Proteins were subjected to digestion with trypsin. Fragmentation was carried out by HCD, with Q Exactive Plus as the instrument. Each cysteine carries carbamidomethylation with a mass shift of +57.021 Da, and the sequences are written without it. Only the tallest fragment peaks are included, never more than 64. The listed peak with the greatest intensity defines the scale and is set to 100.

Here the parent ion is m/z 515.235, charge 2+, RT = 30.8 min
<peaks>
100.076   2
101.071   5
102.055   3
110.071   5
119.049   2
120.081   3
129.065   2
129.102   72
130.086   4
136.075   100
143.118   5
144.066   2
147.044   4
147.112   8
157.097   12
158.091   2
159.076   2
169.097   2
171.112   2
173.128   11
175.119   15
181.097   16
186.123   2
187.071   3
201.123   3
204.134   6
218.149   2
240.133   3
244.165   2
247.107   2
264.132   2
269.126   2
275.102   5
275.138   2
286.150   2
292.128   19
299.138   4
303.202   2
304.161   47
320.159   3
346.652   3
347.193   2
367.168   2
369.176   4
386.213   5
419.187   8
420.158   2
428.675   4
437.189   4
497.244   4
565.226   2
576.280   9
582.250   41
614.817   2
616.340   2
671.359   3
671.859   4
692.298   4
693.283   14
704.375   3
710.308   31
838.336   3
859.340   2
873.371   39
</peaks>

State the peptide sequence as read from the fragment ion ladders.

The precursor at m/z 515.235, charge 2+, has a neutral mass of 1028.455 Da.

With water plus a proton (19.018) as the starting point, the y ladder from the C-terminus reads:
y1 175.119: +156.101 = R
y2 304.161: +129.042 = E
y3 419.187: +115.026 = D
y4 582.250: +163.063 = Y
y5 710.308: +128.058 = Q
y6 873.371: +163.063 = Y
Whole peptide (MH+) minus the last y ion: 156.09 = tentatively R, or G + V, order unknown

For the b series, read from the N-terminus and start from a proton (1.007):
b(n) 157.097: +156.090 = tentatively R, or G + V, order unknown
b(n) 320.159: +163.062 = Y

Reading, N- to C-terminus: {156.090}YQYDER (unresolved stretches are given as masses).

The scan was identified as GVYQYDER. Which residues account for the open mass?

GV weighs 156.090, for the gap of 156.090.
Calculated mass 1028.456 Da; observed 1028.455 Da.

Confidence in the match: secure
Matched peaks:
| m/z | ion |
|---|---|
| 101.071 | imm(Q) |
| 102.055 | imm(E) |
| 129.102 | a2 |
| 136.075 | imm(Y) |
| 157.097 | b2 |
| 158.091 | y1-NH3 |
| 175.119 | y1 |
| 264.132 | int YQ-CO |
| 286.150 | y2-H2O |
| 292.128 | int YQ |
| 304.161 | y2 |
| 320.159 | b3 |
| 346.652 | y5-H2O++ |
| 419.187 | y3 |
| 428.675 | y6-NH3++ |
| 437.189 | y6++ |
| 565.226 | y4-NH3 |
| 582.250 | y4 |
| 692.298 | y5-H2O |
| 693.283 | y5-NH3 |
| 710.308 | y5 |
| 873.371 | y6 |